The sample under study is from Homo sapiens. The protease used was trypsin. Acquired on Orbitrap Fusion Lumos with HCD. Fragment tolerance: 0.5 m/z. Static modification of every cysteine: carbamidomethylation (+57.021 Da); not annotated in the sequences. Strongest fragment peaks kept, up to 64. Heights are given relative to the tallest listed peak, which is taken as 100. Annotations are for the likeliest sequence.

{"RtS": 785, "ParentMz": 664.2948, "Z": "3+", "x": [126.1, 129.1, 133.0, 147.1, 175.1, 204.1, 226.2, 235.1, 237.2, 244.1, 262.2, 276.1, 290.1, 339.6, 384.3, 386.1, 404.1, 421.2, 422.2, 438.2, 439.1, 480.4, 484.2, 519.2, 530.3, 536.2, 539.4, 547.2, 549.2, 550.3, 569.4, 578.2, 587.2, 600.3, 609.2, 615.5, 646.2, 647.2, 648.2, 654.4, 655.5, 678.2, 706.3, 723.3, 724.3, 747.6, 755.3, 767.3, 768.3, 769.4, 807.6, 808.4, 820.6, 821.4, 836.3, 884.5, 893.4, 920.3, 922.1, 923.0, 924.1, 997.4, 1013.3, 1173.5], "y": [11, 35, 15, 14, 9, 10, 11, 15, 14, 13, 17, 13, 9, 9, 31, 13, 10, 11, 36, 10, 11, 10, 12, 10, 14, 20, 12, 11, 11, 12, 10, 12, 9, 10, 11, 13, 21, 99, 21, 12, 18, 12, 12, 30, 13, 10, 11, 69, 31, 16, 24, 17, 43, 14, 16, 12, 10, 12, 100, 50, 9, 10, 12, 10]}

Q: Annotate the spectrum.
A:
ion	m/z
y7	767.3
y7 isotope	768.3
y7++	384.3
b6	723.3
b7	836.3
b2	237.2
b6 isotope	724.3
y4	484.2
y11++	578.2
b6-NH3	706.3
b10-H2O++	539.4
b5	609.2
b4	480.4
b8	893.4
y9	997.4

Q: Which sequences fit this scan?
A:
  VHENENIGTTEPGEHQEA: 99%

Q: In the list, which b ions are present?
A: b2, b4, b5, b6, b7 and b8.